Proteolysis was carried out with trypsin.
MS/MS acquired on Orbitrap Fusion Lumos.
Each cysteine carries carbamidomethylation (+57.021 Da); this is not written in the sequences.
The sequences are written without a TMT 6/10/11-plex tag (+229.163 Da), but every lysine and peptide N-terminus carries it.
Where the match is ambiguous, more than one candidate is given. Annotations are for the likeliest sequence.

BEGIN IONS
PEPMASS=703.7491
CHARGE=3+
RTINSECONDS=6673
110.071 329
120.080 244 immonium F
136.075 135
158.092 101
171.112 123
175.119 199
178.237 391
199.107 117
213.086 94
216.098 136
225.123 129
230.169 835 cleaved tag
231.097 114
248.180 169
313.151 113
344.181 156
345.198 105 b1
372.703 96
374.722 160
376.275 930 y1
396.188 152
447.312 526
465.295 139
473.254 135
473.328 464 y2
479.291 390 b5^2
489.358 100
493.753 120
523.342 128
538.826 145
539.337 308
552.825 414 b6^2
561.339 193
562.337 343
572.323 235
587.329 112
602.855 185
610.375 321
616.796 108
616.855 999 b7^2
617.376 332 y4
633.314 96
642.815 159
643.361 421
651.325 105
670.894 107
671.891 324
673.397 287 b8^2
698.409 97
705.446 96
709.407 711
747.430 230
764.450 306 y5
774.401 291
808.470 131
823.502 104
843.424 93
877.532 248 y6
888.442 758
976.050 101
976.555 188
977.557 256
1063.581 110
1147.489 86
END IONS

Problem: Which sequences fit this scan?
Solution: DKSPAFQLFGSPK (confident, 99%)

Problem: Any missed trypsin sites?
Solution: Missed cleavage count: 1; located after K2.

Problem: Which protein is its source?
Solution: Lactotransferrin (LTF, A0ABI7ZHK1), residues 300 to 312.

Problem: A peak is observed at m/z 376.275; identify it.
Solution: The ion y1 accounts for m/z 376.275: the last residue (K), charge 1+.

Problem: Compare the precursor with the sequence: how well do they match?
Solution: Compared with the calculated m/z (703.7486), the error amounts to +0.8 ppm.